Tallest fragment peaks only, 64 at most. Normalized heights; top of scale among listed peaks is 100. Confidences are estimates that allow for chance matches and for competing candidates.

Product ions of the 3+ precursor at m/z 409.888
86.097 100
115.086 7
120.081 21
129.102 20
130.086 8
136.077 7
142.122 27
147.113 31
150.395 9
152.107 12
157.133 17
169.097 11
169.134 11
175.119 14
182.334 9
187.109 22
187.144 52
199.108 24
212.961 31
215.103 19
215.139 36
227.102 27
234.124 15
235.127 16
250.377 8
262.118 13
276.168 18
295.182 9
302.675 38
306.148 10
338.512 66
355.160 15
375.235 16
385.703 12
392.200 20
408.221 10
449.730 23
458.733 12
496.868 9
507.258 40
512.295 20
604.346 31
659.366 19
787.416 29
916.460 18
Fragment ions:
175.119  y1 +R
276.168  y2 +T
375.235  y3 +V
512.295  y4 +H
659.366  y5 +F
787.416  y6 +Q
916.460  y7 +E
458.733  y7^2+
507.258  y8^2+ +P
338.512  y8^3+
215.139  b2 +LT
385.703  y6-17^2+
449.730  y7-18^2+
187.144  a2
199.108  TP internal
227.102  PE internal
355.160  PEQ internal
86.097  imm(L/I)
120.081  imm(F)
Candidate peptides:
- LTPEQFHVTR 99%
Formula: C55H86N16O16 | Theoretical neutral mass: 1226.6408 Da | Explained intensity: 57% | Backbone bonds with an ion: 8 of 9 | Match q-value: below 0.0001 | From protein: Peptide-methionine (R)-S-oxide reductase (MSRB2, F1MGJ1) | Position in protein: 184-193

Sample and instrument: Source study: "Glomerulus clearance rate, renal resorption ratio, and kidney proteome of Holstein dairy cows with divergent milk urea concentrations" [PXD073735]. The sample comes from Bos taurus. Sample details: strain: German Holstein; material: kidney cortex and medulla; medium: total mixed ration, 15% crude protein. The proteins were cleaved with trypsin. Measured on Q Exactive HF.